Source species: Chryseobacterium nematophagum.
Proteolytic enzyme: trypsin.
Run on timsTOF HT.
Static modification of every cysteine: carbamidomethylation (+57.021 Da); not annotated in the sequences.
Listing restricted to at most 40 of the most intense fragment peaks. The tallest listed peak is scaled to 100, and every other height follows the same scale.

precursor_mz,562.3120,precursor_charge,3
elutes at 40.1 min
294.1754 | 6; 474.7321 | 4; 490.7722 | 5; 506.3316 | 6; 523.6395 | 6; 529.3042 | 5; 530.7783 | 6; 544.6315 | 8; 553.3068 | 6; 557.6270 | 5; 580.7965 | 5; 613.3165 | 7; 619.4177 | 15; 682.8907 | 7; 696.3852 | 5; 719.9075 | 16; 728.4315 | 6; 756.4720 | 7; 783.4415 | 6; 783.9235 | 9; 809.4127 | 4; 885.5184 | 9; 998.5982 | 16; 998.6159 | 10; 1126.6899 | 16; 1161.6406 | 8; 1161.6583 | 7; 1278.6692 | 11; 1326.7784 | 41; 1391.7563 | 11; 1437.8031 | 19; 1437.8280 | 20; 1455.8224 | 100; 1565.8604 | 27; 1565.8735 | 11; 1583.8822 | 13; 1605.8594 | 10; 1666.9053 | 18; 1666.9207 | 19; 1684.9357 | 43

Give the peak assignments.
294.1754 (y2); 506.3316 (y4); 619.4177 (y5); 756.4720 (y6); 885.5184 (y7); 998.5982 (y8); 1126.6899 (y9); 1326.7784 (y11); 1455.8224 (y12); 1583.8822 (y13); 1278.6692 (b11); 1391.7563 (b12); 696.3852 (b12(2+)); 1437.8031 (y12-18); 719.9075 (y12-17(2+)); 1565.8735 (y13-18); 783.4415 (y13-18(2+)); 783.9235 (y13-17(2+)); 1684.9357 (p)

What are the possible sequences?
TQEAEKIEHLVLFK
Chance of being right: 0.99